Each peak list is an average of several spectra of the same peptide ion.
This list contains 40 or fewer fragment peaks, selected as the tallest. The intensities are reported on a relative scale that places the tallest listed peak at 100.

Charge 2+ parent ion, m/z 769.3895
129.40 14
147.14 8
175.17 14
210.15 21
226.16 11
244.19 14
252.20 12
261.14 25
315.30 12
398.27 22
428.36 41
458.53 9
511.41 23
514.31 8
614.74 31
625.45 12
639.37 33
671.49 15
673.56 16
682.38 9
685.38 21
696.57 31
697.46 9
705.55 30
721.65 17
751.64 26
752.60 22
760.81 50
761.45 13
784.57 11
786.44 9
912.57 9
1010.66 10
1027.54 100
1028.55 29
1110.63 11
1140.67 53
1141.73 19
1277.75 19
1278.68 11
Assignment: RGVDAGEVQDLHNK
Conf.: 99%
Calculated monoisotopic mass: 1536.7645 Da | Stretches of unproven order: R1-D4, A5-E7
Assigned peaks:
1027.54 → b(10)
1140.67 → b(11)
760.81 → prec-H2O++
428.36 → b(4)
639.37 → b(12)++
696.57 → b(13)++
1028.55 → b(10) M+1
261.14 → y(2)
511.41 → y(4)
398.27 → y(3)
685.38 → b(7)
1277.75 → b(12)
1141.73 → b(11) M+1
244.19 → y(2)-NH3
1110.63 → y(10)
784.57 → b(8)
1278.68 → b(12) M+1
682.38 → y(13)-H2O++
912.57 → b(9)
147.14 → y(1)
514.31 → b(10)++

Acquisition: Sample origin: Zea mays. Fragmentation | HCD. The fragment scans are low resolution (about ±0.5 m/z).